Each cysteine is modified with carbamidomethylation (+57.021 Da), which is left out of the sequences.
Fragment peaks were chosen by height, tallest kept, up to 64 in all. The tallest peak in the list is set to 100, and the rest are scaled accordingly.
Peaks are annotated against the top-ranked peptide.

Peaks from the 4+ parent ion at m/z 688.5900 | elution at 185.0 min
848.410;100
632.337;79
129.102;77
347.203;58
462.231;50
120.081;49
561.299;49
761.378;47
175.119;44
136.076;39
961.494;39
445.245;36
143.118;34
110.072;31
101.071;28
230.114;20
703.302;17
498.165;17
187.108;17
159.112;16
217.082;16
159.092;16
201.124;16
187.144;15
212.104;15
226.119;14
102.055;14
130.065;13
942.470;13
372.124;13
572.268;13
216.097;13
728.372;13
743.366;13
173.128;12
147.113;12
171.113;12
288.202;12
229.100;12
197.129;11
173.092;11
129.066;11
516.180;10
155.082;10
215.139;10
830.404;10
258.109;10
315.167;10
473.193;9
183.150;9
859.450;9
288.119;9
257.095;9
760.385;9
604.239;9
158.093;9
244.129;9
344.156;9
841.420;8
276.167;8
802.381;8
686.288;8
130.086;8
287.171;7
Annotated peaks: y1 = 175.119; y2 = 276.167; y3 = 347.203; y4 = 462.231; y5 = 561.299; y6 = 632.337; y7 = 761.378; y8 = 848.410; y9 = 961.494; b2 = 187.108; b3 = 244.129; b4 = 315.167; b6 = 572.268; b7 = 703.302; b8 = 802.381; y1-NH3 = 158.093; y7-H2O = 743.366; y8-H2O = 830.404; b3-H2O = 226.119; b7-NH3 = 686.288; a2 = 159.112; a4 = 287.171; int GA = 129.066; int VA-CO = 143.118; int AT-H2O = 155.082; int VA = 171.113; int AT = 173.092; int TV-CO = 173.128; int TV = 201.124; int TQ-H2O = 212.104; int SGA = 216.097; int DT = 217.082; int TQ = 230.114; int QE = 258.109; int SEA = 288.119; int SGAQ = 344.156; imm(Q) = 101.071; imm(E) = 102.055
Suggested sequence: VSGAQEMVSSAKDTVATQLSEAVDATR - very high
Calculated monoisotopic mass: 2750.3393 Da | Backbone bonds with an ion: 15 of 26 | Protein's organism: Homo sapiens | Precursor neutral mass: 2750.331 Da

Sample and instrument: Sample organism: Homo sapiens. The proteins underwent trypsin digestion. Which fragmentation method? HCD.